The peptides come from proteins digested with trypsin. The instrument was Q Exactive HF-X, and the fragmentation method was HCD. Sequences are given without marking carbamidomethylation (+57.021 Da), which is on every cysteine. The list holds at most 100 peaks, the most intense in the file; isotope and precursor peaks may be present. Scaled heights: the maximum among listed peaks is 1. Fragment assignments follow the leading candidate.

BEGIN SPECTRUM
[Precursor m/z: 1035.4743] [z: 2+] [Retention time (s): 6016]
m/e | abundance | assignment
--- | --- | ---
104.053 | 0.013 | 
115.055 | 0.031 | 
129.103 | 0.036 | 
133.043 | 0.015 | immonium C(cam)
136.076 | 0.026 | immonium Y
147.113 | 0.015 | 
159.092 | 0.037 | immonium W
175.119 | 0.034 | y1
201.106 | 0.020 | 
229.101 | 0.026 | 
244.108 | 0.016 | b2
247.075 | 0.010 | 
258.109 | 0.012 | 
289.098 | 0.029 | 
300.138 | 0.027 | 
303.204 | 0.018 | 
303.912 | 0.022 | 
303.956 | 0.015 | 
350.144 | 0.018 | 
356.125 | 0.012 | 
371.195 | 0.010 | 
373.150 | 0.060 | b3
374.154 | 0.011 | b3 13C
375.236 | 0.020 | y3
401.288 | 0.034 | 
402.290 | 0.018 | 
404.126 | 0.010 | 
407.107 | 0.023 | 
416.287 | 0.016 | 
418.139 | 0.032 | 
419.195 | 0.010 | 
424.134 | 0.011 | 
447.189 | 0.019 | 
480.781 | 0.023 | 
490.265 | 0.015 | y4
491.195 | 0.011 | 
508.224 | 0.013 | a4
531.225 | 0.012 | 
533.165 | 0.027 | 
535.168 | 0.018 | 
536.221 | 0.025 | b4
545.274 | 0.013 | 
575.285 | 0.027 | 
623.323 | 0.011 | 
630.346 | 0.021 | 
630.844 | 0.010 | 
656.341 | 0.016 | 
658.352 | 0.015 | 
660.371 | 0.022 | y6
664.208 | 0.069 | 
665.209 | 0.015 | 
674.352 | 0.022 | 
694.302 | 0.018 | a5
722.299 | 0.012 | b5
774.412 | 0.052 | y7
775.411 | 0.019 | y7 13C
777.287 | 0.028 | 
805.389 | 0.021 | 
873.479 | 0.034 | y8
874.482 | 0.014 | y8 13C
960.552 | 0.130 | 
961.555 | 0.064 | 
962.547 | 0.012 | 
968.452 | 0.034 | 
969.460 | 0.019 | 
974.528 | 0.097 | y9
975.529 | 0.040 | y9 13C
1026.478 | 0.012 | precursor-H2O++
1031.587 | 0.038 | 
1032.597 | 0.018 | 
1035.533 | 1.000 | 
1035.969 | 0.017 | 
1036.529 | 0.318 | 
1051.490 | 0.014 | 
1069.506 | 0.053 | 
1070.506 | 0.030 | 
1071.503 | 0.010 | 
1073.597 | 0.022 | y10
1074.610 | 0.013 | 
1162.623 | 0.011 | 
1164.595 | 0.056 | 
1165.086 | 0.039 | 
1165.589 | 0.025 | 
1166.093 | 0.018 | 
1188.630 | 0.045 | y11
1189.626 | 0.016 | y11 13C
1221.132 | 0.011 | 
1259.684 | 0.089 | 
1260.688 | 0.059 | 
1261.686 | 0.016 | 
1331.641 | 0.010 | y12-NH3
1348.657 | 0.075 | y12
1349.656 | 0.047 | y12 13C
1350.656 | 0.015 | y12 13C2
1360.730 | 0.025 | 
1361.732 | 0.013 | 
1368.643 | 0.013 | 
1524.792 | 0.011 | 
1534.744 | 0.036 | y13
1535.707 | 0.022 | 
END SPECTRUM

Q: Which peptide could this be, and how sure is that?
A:
* WGEYWCDVTVNGLDTVR [near certain, 99%]

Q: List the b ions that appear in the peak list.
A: b2, b3, b4 and b5.

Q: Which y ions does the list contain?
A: y1, y3, y4, y6, y7, y8, y9, y10, y11, y12 and y13.

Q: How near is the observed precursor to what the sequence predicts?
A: Since the calculated m/z is 1035.4729, the error works out to +1.3 ppm.

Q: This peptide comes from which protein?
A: Large ribosomal subunit protein bL9m (Mrpl9, Q99N94), residues 213 to 229.